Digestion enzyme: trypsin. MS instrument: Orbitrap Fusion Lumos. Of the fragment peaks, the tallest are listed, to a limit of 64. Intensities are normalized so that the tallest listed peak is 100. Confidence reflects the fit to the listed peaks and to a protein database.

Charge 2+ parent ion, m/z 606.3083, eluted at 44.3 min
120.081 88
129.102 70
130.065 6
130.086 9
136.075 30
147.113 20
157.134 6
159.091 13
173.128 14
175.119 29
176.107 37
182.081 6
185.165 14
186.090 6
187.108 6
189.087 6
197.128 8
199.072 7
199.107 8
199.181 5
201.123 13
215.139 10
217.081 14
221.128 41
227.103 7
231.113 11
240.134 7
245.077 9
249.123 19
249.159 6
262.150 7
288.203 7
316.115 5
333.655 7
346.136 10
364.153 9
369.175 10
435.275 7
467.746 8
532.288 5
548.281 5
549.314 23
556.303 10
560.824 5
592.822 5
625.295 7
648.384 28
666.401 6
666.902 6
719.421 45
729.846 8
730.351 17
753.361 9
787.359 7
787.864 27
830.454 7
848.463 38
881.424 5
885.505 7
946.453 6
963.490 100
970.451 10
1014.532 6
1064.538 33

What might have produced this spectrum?
1. FTDEAVNFIR (near certain)

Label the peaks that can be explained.
120.08 (immonium F); 175.12 (y1); 189.09 (internal TD-CO); 199.07 (internal TD-H2O); 217.08 (internal TD); 221.13 (a2); 231.11 (b2-H2O); 245.08 (internal DE); 249.12 (b2); 288.20 (y2); 316.12 (internal DEA); 346.14 (b3-H2O); 364.15 (b3); 435.28 (y3); 532.29 (y4-NH3); 549.31 (y4); 648.38 (y5); 719.42 (y6); 830.45 (y7-H2O); 848.46 (y7); 963.49 (y8); 1064.54 (y9)